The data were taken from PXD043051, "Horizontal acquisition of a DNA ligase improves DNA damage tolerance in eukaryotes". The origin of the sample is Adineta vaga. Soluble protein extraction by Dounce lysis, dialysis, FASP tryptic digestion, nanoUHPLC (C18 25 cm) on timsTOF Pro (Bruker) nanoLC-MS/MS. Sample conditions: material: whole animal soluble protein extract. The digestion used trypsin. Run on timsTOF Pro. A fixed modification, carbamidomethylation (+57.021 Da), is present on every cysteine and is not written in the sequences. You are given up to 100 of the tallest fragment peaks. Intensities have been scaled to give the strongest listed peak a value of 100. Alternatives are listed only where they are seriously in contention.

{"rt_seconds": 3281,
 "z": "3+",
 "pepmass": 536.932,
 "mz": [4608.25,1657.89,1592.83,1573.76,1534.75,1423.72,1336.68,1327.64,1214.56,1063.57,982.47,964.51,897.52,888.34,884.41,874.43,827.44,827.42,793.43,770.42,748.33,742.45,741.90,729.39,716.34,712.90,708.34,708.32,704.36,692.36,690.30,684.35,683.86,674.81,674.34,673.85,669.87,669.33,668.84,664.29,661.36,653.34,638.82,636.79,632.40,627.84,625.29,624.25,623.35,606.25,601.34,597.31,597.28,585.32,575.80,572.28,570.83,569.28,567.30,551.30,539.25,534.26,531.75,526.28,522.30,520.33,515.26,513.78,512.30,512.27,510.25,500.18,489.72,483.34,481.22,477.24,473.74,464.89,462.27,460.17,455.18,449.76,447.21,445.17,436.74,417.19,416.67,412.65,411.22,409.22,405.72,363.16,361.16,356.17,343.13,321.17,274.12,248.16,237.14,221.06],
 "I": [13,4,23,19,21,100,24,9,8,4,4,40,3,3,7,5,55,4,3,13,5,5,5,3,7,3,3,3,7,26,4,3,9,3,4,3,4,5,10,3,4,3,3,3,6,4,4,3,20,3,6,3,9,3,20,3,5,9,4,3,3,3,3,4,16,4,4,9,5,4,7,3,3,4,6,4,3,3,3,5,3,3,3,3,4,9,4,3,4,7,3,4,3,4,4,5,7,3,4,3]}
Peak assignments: {"409.22": "y3", "522.30": "y4", "623.35": "y5", "770.42": "y6", "827.44": "y7", "964.51": "y8", "1063.57": "y9", "575.80": "y10^2", "1336.68": "y11", "668.84": "y11^2", "1423.72": "y12", "567.30": "y10-NH3^2", "1534.75": "y13-NH3", "237.14": "int VH", "274.12": "int SW", "510.25": "int WSVH"}
Putative IDs:
1. GQSWSVHGFTIAYR	very likely, 90%
Modifications: none
Theoretical neutral mass: 1607.7845 Da
Bonds covered: 10 of 13
Precursor neutral mass: 1607.774 Da
Stretches of unproven order: G1-Q2, A12-R14